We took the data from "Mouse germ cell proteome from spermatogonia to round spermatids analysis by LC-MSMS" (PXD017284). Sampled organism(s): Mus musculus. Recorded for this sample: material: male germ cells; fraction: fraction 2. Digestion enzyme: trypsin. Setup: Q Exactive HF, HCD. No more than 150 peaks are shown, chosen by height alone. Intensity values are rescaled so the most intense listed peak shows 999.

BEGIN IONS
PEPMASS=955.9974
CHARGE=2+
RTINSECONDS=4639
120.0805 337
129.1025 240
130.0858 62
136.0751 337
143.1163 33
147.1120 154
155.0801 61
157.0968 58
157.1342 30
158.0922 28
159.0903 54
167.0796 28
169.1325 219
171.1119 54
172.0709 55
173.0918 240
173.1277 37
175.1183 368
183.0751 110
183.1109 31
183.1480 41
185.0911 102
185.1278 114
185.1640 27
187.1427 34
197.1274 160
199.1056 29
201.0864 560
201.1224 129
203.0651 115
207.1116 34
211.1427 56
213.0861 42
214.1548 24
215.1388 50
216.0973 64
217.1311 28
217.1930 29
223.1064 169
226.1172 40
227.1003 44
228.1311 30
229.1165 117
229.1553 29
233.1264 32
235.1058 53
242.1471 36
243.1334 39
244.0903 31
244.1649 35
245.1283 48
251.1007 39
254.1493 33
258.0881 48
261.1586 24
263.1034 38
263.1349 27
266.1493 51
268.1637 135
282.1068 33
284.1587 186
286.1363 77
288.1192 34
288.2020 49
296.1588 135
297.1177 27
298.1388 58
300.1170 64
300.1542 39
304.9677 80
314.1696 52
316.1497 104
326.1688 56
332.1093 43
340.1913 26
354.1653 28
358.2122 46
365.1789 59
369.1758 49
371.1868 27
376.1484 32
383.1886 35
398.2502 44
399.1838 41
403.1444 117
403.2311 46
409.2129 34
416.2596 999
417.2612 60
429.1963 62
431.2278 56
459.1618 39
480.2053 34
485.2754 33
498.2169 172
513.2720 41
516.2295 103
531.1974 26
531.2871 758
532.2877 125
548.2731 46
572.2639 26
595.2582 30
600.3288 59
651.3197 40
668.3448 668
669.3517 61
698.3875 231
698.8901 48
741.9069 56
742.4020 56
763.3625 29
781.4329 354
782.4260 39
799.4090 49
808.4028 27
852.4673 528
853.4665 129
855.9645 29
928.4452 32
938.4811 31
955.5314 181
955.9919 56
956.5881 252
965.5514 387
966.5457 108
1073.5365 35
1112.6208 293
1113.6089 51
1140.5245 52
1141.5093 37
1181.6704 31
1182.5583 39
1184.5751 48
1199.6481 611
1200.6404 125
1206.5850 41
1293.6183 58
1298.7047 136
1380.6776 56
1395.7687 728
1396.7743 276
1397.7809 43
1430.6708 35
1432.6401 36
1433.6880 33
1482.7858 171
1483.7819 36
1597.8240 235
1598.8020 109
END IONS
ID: EAIDSPVSFLALHN[Deamidated]QIR - 99%
Chemical formula: C85H135N23O27
Mass error: -5.0 ppm
Explained intensity: 69%
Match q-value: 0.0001
Protein match: Regulator of nonsense transcripts 1 (Upf1, Q9EPU0)
Taxon: Mus musculus
Observed mass: 1909.980 Da
Order not shown by the fragments: E1-A2
Ions assigned: y1+ at 175.1183, y2+ at 288.2020, y3+ at 416.2596, y4+ at 531.2871, y5+ at 668.3448, y6+ at 781.4329, y7+ at 852.4673, y8+ at 965.5514, y9+ at 1112.6208, y10+ at 1199.6481, y10++ at 600.3288, y11+ at 1298.7047, y12+ at 1395.7687, y12++ at 698.3875, y13++ at 741.9069, y14+ at 1597.8240, y15++ at 855.9645, b2+ at 201.0864, b3+ at 314.1696, b4+ at 429.1963, b5+ at 516.2295, y1-NH3+ at 158.0922, y3-H2O+ at 398.2502, y4-H2O+ at 513.2720, y5-NH3+ at 651.3197, b2-H2O+ at 183.0751, b3-H2O+ at 296.1588, b5-H2O+ at 498.2169, b9-H2O+ at 928.4452, a2+ at 173.0918, precursor++ at 955.9919, internal SP-CO at 157.0968, internal AI-CO at 157.1342, internal SP-H2O at 167.0796, internal PV-CO at 169.1325, internal SP at 185.0911, internal AI at 185.1278, internal PV at 197.1274, internal ID-CO at 201.1224, internal DS at 203.0651, internal SF-CO at 207.1116, internal QI-CO at 214.1548, internal N[Deamidated]Q-CO at 216.0973, internal ID at 229.1165, internal SF at 235.1058, internal QI at 242.1471, internal N[Deamidated]Q at 244.0903, internal FL at 261.1586, internal SPV-H2O at 266.1493, internal DSP-H2O at 282.1068, internal SPV at 284.1587, internal IDS-H2O at 298.1388, internal DSP at 300.1170, internal AID at 300.1542, internal IDS at 316.1497, internal DSPV at 399.1838, internal PVSF at 431.2278, Imm-F at 120.0805, y3+ iso1 at 417.2612, y4+ iso1 at 532.2877, y5+ iso1 at 669.3517, y12++ iso1 at 698.8901, y13++ iso1 at 742.4020, y7+ iso1 at 853.4665, y12+ iso1 at 1396.7743, y12+ iso2 at 1397.7809